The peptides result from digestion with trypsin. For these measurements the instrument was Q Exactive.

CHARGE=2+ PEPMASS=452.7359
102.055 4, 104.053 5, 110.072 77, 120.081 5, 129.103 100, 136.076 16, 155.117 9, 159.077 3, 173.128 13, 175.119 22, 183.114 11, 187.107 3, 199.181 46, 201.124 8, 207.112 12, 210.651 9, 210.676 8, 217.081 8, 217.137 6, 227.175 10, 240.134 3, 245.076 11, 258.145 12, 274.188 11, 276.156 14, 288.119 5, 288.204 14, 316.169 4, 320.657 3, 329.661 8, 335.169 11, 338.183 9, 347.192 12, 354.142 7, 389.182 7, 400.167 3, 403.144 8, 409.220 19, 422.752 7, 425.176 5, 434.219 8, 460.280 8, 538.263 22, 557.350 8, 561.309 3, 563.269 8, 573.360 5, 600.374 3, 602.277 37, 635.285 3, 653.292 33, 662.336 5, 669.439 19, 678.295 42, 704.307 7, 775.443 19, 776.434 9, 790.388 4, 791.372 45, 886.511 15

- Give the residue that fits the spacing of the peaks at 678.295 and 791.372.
  The match is leucine or isoleucine (L/I): gap 113.077, residue mass 113.084.

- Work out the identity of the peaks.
  129.103,y1-H2O
199.181,a2
791.372,y7
678.295,y6
276.156,y2
347.192,y3
258.145,y2-H2O
227.175,b2
403.144,int DQ(+0.98)SA
563.269,y5
434.219,y4
288.119,int Q(+0.98)SA
102.055,E immonium

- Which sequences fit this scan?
  ILDQ(+0.98)SAEK (almost certain, 99%)

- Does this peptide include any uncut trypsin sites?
  None.